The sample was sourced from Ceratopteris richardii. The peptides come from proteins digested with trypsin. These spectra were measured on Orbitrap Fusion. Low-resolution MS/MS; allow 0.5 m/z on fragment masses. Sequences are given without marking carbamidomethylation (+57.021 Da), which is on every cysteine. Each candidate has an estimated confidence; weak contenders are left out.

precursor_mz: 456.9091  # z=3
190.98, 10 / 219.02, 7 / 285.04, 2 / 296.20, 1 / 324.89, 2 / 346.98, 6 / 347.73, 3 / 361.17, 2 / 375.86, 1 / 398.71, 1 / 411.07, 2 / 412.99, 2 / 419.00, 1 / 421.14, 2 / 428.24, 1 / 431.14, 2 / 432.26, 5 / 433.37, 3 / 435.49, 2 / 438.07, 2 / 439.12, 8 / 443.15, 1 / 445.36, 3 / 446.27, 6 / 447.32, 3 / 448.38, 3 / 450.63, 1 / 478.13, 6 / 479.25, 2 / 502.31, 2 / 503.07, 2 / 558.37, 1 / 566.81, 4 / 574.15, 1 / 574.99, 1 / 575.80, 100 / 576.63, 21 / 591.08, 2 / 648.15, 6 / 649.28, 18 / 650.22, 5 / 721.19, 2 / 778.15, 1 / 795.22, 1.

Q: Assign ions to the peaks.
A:
y4	478.13
y5	591.08
y6	648.15
y10++	575.80
y11++	649.28
b2	219.02
b6++	361.17
b8++	446.27
y10-H2O++	566.81
a2	190.98
y4 M+1	479.25

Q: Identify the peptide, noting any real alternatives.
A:
* AFFHAFGLSMIK (confidence 0.99)